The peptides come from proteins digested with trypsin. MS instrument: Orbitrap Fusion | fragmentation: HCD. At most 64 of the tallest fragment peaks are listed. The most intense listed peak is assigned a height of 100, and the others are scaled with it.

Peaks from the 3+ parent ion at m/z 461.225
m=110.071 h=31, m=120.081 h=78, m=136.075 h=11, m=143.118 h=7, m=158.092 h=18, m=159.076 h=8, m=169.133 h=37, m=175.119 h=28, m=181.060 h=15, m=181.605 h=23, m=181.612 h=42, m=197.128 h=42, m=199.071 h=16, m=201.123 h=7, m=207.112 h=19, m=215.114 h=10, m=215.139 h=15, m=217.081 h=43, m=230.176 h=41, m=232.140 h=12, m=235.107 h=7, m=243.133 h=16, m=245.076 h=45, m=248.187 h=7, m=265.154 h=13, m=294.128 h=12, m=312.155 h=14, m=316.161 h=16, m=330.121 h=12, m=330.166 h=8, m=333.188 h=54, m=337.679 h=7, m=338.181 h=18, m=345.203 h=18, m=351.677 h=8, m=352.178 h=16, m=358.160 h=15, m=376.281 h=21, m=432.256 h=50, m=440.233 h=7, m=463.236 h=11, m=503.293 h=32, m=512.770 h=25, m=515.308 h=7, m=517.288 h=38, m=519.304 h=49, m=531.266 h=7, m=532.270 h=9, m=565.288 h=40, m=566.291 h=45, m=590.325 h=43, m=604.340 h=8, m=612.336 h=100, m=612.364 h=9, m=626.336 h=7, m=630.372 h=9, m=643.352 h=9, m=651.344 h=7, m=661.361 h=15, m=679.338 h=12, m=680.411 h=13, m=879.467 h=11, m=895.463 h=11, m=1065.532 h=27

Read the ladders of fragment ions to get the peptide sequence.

For precursor m/z 461.225 and charge 3+: neutral mass 1380.653 Da.

y series, read from the C-terminus, beginning at water plus a proton (19.018):
y1 175.119: +156.101 = R
y2 232.140: +57.021 = G
y3 333.188: +101.048 = T
y4 432.256: +99.068 = V
y5 503.293: +71.037 = A
y6 590.325: +87.032 = S
y7 661.361: +71.036 = A
y9 895.463: +234.102 = perhaps A + Y, or F + S, or H + P (order unknown)
Last y ion to whole peptide (MH+): 486.20 = residues left unassigned

b series, N-terminal end first, starting from the mass of a proton (1.007):
b2 245.076: +244.069 = perhaps D + E, or M(+15.99) + P (order unknown)
b3 358.160: +113.084 = L/I

Across the two ladders, b 358.160 to the complement of y 895.463: 129.04 = E

From these steps alone: [244.069 Da]LE[234.102 Da]ASAVTGR. Each L may be isoleucine.

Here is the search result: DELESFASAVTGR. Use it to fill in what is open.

DE accounts for the 244.069 gap (calc. 244.070).
SF accounts for the 234.102 gap (calc. 234.100).
The whole peptide comes to 1380.652 Da, against 1380.653 measured.

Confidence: 99%
Annotation:
120.081 Imm-F
333.188 y(3)
432.256 y(4)
245.076 b(2)
590.325 y(6)
217.081 a(2)
503.293 y(5)
175.119 y(1)
158.092 y(1)-NH3
316.161 y(3)-NH3
358.160 b(3)
661.361 y(7)
232.140 y(2)
895.463 y(9)
215.114 y(2)-NH3
643.352 y(7)-H2O
330.166 a(3)